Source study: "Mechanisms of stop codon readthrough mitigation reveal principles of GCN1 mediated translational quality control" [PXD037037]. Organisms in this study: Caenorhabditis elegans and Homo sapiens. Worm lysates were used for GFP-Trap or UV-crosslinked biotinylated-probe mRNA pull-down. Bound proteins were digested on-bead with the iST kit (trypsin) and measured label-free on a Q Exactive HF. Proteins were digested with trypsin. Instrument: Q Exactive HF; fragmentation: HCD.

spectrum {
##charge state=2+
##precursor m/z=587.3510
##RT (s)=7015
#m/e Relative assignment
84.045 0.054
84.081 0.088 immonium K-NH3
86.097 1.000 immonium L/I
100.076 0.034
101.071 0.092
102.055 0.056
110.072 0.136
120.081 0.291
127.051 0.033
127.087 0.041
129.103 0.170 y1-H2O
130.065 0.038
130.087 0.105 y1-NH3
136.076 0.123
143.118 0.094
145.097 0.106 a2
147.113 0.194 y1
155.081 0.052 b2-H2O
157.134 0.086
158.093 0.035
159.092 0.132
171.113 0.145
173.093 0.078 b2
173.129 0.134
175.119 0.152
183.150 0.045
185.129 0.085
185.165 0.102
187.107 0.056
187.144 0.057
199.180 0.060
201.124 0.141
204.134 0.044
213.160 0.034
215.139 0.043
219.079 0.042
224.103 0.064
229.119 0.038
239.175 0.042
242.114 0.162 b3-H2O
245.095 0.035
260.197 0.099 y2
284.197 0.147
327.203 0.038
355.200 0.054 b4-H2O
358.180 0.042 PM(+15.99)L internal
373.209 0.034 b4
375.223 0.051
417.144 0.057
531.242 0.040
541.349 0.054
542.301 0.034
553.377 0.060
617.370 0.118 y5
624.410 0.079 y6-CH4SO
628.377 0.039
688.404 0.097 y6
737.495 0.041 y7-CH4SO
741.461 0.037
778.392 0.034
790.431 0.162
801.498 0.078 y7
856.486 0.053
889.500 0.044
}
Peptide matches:
#1 ATSLIAPM(+15.99)LLK | very high
Theoretical neutral mass: 1172.6839 Da
Share of listed intensity explained: 43%
Bond coverage: 6 of 10
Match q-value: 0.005
Protein's organism: Caenorhabditis elegans